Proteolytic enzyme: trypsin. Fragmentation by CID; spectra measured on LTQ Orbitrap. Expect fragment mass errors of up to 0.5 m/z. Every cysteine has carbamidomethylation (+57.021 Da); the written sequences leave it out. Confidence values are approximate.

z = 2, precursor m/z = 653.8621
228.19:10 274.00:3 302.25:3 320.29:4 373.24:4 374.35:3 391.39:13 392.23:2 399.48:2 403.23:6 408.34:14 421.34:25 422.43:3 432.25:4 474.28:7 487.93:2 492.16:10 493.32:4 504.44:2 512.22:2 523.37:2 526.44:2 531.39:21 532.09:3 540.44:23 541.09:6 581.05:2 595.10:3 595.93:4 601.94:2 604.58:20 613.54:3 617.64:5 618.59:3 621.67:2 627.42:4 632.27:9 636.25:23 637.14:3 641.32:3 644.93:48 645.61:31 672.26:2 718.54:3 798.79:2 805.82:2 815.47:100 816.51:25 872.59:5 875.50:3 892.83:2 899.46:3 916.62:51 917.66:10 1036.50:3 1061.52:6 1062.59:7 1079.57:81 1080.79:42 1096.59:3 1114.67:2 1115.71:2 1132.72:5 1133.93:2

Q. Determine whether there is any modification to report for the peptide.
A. No, nothing to report.

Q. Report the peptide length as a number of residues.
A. Residue count: 11.

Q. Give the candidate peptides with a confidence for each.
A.
  VKYTPTNAKER - 0.99

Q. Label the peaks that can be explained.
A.
| m/z | ion |
|---|---|
| 815.47 | y7 |
| 1079.57 | y9 |
| 916.62 | y8 |
| 644.93 | precursor-H2O^2 |
| 816.51 | y7 iso1 |
| 540.44 | y9^2 |
| 531.39 | y9-H2O^2 |
| 604.58 | y10^2 |
| 408.34 | y7^2 |
| 391.39 | b3 |
| 228.19 | b2 |
| 492.16 | b4 |
| 917.66 | y8 iso1 |
| 1062.59 | y9-NH3 |
| 474.28 | b4-H2O |
| 1061.52 | y9-H2O |
| 1132.72 | b10 |
| 373.24 | b3-H2O |
| 493.32 | b4 iso1 |
| 432.25 | y3 |
| 718.54 | y6 |
| 875.50 | b8 |
| 899.46 | y8-NH3 |
| 1114.67 | b10-H2O |
| 392.23 | b3 iso1 |